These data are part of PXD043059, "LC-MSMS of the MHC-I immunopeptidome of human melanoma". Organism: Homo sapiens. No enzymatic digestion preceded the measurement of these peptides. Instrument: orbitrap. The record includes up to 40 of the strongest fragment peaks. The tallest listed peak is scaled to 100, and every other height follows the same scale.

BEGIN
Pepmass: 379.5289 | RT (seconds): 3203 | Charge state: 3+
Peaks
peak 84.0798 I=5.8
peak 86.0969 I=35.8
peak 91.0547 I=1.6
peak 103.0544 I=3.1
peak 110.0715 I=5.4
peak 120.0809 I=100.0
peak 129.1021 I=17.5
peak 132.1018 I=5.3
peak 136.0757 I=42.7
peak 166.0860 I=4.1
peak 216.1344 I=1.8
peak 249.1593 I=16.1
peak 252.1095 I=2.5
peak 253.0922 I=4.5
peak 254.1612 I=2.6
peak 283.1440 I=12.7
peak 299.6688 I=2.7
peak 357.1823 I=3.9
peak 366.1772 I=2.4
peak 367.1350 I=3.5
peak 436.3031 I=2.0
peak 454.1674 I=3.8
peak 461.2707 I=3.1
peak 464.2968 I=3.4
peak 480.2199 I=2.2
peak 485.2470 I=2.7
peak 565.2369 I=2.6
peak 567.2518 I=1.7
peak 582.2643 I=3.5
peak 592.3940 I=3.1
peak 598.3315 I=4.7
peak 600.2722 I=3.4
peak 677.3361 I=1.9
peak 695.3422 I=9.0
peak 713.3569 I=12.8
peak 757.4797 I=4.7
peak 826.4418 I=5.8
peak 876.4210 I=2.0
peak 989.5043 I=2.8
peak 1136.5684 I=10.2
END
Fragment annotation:
mz,ion
132.1018,y1 +I
461.2707,y4 +NSK
598.3315,y5 +H
299.6688,y5++
713.3569,y6 +D
357.1823,y6++
826.4418,y7 +I
989.5043,y8 +Y
695.3422,y6-H2O
283.1440,a2
1136.5684,prec
216.1344,internal SK
252.1095,internal HN
253.0922,internal DH
366.1772,internal IDH
367.1350,internal DHN
454.1674,internal DHNS
480.2199,internal IDHN
84.0798,imm K-NH3
86.0969,imm L/I
110.0715,imm H
120.0809,imm F
136.0757,imm Y
First choice: FYIDHNSKI
Assignment confidence: secure
Not ruled out: -
PTMs: none
Precursor mass error: -1.2 ppm
Share of listed intensity explained: 79%
Bond coverage: 6 of 8
Source protein: E3 ubiquitin-protein ligase NEDD4-like (NEDD4L, Q96PU5)
Protein's organism: Homo sapiens
Observed mass: 1135.565 Da
Order not shown by the fragments: N6-K8